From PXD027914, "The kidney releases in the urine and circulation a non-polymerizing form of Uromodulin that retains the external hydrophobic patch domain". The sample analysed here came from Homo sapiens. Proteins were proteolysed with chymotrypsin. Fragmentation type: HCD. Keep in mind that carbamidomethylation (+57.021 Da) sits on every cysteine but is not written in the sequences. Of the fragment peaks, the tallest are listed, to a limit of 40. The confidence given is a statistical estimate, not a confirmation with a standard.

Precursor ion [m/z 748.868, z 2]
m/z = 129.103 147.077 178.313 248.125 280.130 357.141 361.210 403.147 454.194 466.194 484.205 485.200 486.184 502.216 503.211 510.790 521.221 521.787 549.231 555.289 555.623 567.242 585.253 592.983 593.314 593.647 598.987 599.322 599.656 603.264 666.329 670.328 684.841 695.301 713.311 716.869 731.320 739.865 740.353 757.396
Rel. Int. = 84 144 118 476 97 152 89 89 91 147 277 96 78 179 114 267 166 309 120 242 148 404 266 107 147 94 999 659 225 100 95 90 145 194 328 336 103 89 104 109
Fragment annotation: nothing assigned
Sequence: unidentified